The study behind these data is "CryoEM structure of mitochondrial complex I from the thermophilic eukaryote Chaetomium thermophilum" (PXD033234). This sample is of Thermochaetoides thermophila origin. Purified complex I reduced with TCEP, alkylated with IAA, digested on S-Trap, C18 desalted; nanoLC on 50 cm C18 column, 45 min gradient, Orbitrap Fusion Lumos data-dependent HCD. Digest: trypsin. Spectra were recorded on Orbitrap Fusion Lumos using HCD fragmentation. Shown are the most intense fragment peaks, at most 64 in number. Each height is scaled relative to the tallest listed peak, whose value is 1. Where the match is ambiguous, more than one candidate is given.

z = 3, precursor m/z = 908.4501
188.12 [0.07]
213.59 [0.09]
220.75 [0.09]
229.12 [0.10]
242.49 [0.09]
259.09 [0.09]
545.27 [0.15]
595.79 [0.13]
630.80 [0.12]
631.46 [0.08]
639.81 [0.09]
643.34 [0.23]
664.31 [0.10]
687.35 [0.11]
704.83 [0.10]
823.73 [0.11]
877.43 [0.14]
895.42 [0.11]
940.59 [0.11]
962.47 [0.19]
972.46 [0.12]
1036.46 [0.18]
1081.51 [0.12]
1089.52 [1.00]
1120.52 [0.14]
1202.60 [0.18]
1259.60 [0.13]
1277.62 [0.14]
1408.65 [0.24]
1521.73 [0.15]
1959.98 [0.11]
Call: TRQDYLNALDSMIIPDFSPDANVK - very likely
Modified residues: none | Elemental formula: C119H187N31O40S | Calculated mass: 2722.3272 Da | Share of listed intensity explained: 64% | Bond coverage: 9 of 23 | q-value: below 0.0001 | Protein match: peptidylprolyl isomerase (CTHT_0030680, G0S447) | Protein positions: 905-928 | Precursor neutral mass: 2722.328 Da
Annotation:
229.12: internal LD
545.27: y(10)^2
595.79: b(10)^2
630.80: b(11)-NH3^2
643.34: y(6)
664.31: b(5)
704.83: b(12)^2
877.43: y(8)
962.47: b(8)
1089.52: y(10)
1202.60: y(11)
1259.60: b(11)-H2O
1277.62: b(11)
1408.65: b(12)
1521.73: b(13)